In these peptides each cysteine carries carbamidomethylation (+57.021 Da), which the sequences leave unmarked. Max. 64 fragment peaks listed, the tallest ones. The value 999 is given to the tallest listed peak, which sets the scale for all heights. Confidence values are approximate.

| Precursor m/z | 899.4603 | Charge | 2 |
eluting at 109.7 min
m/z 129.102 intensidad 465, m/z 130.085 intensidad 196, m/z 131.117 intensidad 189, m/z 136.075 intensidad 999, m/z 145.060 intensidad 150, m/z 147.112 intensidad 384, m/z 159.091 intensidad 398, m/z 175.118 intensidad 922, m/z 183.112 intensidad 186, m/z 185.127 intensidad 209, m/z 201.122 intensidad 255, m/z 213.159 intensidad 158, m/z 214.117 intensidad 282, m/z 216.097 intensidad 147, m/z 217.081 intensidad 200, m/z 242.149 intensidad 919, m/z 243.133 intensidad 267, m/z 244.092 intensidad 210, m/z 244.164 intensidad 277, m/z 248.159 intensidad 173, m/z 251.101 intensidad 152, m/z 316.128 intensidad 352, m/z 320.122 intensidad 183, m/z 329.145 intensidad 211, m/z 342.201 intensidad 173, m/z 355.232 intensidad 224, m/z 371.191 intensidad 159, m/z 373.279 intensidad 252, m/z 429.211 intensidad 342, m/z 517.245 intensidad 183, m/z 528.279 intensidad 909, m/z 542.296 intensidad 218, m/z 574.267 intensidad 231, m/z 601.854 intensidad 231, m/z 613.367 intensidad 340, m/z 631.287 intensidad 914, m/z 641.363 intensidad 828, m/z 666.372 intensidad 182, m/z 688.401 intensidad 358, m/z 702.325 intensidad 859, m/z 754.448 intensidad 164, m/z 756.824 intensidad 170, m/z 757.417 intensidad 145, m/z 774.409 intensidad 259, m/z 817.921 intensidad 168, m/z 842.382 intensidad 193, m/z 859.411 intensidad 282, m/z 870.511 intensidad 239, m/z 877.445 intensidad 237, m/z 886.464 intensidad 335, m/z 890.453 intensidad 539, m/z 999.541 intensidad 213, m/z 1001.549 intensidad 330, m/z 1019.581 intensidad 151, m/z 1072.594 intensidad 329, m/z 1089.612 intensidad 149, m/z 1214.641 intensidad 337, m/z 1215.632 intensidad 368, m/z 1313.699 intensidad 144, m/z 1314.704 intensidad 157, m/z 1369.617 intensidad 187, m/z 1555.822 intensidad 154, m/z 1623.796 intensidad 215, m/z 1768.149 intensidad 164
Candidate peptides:
1. YSSEEIAMATVTALRR | 90%
PTMs: none; Theoretical neutral mass: 1796.9091 Da; Precursor mass error: -1.7 ppm; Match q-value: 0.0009; Taxon: Sparus aurata; Observed mass: 1796.906 Da
Peak labels: immonium Y (136.08), y1 (175.12), precursor-H2O^2 (890.45), y9-NH3 (1001.55), y10-NH3 (1072.59), y14^2 (774.41), y8-NH3 (870.51), y11^2 (601.85), b15 (1623.80), b3-H2O (320.12), y12^2 (666.37), y15^2 (817.92), y12-NH3 (1314.70), b2 (251.10), y10 (1089.61)

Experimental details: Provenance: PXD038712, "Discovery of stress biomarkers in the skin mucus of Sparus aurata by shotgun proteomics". Organism: Sparus aurata. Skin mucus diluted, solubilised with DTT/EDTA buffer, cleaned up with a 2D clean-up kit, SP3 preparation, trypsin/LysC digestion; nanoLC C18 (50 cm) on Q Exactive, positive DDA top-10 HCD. Sample conditions: material: skin mucus; treatment: hypoxia. Protein cleavage by trypsin. For these measurements the instrument was Q Exactive.